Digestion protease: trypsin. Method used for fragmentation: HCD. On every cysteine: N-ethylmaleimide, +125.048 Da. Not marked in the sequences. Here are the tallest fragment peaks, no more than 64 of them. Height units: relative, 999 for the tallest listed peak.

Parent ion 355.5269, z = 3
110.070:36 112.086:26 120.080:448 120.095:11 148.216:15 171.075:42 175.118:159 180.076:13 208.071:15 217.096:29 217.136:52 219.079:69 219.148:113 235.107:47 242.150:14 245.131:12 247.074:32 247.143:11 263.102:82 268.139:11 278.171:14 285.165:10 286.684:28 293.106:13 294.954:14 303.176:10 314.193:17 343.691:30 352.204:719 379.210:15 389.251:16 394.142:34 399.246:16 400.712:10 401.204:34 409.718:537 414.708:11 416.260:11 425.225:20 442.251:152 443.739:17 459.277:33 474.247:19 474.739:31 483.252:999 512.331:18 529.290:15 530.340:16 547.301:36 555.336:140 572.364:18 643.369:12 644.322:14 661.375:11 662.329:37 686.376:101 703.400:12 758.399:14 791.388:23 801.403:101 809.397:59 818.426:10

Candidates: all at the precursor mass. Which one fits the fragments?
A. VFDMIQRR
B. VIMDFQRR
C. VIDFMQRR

A. Per candidate, the matched b and y ions number 10 for A, 3 for B and 3 for C.

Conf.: 0.99
Assigned peaks: 483.252 is y7++, 352.204 is y5++, 409.718 is y6++, 120.080 is immonium F, 175.118 is y1, 442.251 is y3-NH3, 555.336 is y4-NH3, 219.148 is a2, 801.403 is y6-NH3, 686.376 is y5-NH3, 263.102 is internal FD, 219.079 is internal DM-CO, 217.136 is internal MI-CO, 235.107 is internal FD-CO, 394.142 is internal FDM, 401.204 is y6-NH3++, 459.277 is y3, 247.074 is internal DM, 474.739 is y7-NH3++, 343.691 is y5-NH3++, 286.684 is y4++, 112.086 is immonium R-NH3, 474.247 is y7-H2O++, 572.364 is y4, 314.193 is y2-NH3, 529.290 is internal MIQR, 278.171 is y4-NH3++, 242.150 is internal IQ, 703.400 is y5, 245.131 is internal MI, 247.143 is b2, 285.165 is internal QR, 818.426 is y6, 400.712 is y6-H2O++